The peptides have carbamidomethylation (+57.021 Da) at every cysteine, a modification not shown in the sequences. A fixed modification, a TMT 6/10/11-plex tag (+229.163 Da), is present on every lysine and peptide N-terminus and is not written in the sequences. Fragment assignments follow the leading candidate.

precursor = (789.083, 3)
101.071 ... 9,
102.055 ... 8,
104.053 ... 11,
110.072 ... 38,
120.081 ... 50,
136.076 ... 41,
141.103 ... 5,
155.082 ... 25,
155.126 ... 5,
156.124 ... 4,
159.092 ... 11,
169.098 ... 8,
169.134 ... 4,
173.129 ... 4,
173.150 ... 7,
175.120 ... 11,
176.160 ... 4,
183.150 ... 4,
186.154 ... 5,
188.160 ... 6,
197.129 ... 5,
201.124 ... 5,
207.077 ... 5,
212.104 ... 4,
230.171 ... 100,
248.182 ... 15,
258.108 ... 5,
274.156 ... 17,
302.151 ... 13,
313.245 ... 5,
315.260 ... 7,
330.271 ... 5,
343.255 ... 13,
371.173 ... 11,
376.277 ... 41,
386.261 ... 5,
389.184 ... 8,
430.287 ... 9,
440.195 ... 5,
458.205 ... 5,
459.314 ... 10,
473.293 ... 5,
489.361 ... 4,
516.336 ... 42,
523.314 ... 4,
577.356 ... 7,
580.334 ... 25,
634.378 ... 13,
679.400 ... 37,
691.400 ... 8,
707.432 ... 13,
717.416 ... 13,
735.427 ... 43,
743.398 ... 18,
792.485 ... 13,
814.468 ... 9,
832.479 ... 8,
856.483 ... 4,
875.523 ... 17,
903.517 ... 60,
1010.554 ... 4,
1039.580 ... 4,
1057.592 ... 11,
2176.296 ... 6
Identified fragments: [(104.053, "immonium M"), (120.081, "immonium F"), (136.076, "immonium Y"), (141.103, "PA-CO internal"), (155.082, "PG internal"), (169.098, "PA internal"), (230.171, "intact tag"), (302.151, "PGF internal"), (315.260, "a1"), (343.255, "b1"), (376.277, "y1"), (389.184, "PGFS internal"), (430.287, "b2"), (459.314, "y2-CH4SO"), (516.336, "y3-CH4SO"), (523.314, "y2"), (577.356, "b3"), (580.334, "y3"), (634.378, "b4"), (679.400, "y4-CH4SO"), (707.432, "a5"), (717.416, "b5-H2O"), (735.427, "b5"), (743.398, "y4"), (792.485, "y5-CH4SO"), (814.468, "b6-H2O"), (832.479, "b6"), (856.483, "y5"), (875.523, "a7"), (903.517, "b7"), (1010.554, "y7-CH4SO"), (1039.580, "b9-H2O"), (1057.592, "b9")]
First choice: ISFGTPAPGFSSMLYGM[Oxidation]K (near certain, 99%)
PTMs: oxidation on M17 | Monoisotopic mass: 2364.2264 Da | Matched intensity: 75% | From protein: Helicase MOV-10 (MOV10, Q9HCE1) | Residues: 45-62 | Organism: Homo sapiens

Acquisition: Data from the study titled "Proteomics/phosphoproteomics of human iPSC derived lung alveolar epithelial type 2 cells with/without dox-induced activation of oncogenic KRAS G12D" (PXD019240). This one is from Homo sapiens. The sample: strain: iPSC line with NKX2-1 GFP and SFTPC tdTomato reporters; material: iPSC-derived alveolar epithelial type 2 cells; genotype: doxycycline-inducible KRAS G12D in AAVS1; extract: whole proteome; tmt mix: doxycycline vs vehicle. Proteins were subjected to digestion with trypsin. The mass spectrometer was Q Exactive HF-X. Note that fragments of known charge are reported as if singly charged.